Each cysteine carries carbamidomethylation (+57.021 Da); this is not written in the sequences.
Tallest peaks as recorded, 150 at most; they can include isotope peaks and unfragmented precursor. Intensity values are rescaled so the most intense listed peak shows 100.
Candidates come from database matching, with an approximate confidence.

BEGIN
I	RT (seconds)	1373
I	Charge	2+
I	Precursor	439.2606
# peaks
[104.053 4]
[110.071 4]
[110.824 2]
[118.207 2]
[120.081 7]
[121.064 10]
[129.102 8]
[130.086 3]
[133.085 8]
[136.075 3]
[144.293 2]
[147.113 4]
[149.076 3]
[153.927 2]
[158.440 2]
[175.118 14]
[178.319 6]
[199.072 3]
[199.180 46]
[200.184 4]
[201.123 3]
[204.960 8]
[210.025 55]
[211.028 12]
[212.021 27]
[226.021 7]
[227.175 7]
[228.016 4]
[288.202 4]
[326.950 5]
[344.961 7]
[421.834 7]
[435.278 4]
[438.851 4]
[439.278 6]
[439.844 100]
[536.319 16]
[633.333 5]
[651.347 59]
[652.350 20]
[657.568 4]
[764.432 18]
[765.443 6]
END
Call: LLDTFLR
Probability correct: 0.99
PTMs: none; Calculated monoisotopic mass: 876.5069 Da; Error: -0.3 ppm; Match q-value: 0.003; Observed mass: 876.507 Da; Order taken from the database: none
Annotated peaks:
  120.08 imm F
  175.12 y1
  199.18 a2
  200.18 a2 iso1
  227.18 b2
  288.20 y2
  435.28 y3
  536.32 y4
  633.33 y5-H2O
  651.35 y5
  652.35 y5 iso1
  764.43 y6

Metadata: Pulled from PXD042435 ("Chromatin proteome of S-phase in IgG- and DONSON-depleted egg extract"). Species sampled: Xenopus laevis. Sample details: material: egg extract replicating chromatin; fraction: band 08. Digest: trypsin. Measurements were performed with Orbitrap Fusion Lumos as the instrument.